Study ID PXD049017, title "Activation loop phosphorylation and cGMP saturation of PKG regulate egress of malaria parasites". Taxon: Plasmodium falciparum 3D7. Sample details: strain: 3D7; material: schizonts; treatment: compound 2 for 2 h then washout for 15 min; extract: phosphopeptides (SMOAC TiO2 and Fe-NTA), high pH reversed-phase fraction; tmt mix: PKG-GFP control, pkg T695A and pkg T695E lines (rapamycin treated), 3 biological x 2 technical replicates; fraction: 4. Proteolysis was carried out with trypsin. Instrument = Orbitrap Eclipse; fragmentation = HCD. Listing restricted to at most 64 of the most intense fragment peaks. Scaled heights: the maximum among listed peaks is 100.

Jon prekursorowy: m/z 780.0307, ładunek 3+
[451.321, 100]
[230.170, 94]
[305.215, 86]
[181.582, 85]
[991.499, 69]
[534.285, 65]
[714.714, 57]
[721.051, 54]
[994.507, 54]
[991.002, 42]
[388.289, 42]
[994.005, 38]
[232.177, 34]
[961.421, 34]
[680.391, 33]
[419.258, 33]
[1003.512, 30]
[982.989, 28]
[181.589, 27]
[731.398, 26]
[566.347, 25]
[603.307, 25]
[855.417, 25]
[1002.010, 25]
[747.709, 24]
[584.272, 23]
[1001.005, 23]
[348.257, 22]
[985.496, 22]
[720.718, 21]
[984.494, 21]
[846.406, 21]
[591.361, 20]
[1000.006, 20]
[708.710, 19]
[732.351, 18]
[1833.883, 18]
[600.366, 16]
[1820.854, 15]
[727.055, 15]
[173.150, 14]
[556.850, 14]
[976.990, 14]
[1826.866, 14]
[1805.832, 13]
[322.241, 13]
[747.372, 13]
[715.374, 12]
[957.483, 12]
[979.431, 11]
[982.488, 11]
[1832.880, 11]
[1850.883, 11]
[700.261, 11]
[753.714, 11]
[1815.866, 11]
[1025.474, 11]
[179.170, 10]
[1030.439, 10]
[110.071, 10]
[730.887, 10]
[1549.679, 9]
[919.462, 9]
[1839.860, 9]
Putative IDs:
- (+304.21)-NDS(+79.97)ENDS(+79.97)K(+304.21)NDK(+304.21) (prob. 0.99)
Elemental formula: C71[13C]21H153N19[15N]6O40P2
Monoisotopic mass: 2337.0709 Da
Mass error: -0.2 ppm
Explained intensity: 28%
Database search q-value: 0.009
Protein: Uncharacterized protein (PF3D7_1014900, Q8IJP6)
Location: 485-495
Taxon: Plasmodium falciparum
Neutral mass: 2337.070 Da
Residues the ladder does not order: S3-S7
Peaks accounted for:
305.215	whole tag
419.258	b1
451.321	y1
534.285	b2
556.850	y4++
566.347	y2
591.361	y5-H3PO4++
603.307	b3-H3PO4
680.391	y3
732.351	b4-H3PO4
747.372	precursor-H3PO4+++
747.709	precursor-H3PO4+++ iso1
961.421	b6-H3PO4